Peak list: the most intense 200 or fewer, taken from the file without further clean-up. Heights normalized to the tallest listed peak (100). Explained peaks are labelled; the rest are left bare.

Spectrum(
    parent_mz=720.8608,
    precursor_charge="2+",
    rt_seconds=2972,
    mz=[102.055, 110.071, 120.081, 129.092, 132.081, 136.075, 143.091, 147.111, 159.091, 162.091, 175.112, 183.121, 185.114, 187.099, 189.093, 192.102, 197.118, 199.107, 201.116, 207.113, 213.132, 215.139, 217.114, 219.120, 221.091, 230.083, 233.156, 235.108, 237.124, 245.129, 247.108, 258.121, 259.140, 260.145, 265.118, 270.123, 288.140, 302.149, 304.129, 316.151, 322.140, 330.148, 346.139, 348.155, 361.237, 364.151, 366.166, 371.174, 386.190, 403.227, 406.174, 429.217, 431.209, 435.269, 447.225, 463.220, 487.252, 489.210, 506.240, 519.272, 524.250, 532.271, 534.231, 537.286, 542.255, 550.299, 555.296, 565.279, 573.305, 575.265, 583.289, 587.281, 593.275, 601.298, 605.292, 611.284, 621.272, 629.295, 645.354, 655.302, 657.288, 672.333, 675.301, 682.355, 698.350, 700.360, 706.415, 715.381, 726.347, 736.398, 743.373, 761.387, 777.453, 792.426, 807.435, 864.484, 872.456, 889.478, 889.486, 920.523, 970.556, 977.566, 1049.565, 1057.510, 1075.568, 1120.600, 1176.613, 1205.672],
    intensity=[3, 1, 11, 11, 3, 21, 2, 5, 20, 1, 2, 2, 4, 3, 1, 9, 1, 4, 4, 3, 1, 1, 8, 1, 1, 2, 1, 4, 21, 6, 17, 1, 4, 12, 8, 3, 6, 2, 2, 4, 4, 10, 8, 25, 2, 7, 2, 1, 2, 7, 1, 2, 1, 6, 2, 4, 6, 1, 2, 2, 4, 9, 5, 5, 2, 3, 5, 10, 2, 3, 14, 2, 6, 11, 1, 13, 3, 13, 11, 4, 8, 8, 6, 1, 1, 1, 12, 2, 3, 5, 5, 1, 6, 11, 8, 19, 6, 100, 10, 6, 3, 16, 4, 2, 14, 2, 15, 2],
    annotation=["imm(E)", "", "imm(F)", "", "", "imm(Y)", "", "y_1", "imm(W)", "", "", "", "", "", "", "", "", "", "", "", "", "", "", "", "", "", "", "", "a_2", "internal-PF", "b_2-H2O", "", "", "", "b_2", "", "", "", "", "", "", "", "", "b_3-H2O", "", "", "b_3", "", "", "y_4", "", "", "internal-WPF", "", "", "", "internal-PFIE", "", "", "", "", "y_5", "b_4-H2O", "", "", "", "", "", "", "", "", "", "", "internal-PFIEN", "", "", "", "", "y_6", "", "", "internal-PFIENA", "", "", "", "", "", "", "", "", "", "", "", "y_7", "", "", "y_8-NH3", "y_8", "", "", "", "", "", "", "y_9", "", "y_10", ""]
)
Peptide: YTTWPFIENAAK
Est. probability: 99%
Theoretical neutral mass: 1439.7085 Da
Intensity explained: 48%
Bond coverage: 8 of 11
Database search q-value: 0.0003
Order not shown by the fragments: Y1-T2, N9-A11
Likely interfering peptide: TYGAELASVDFLR/2 at m/z 721.37, with b_3 322.14, y_3 435.27, y_4 550.30, y_6 736.40, y_7 807.44, y_8 920.52, y_9 1049.57, y_10 1120.60

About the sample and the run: Proteins were proteolysed with trypsin.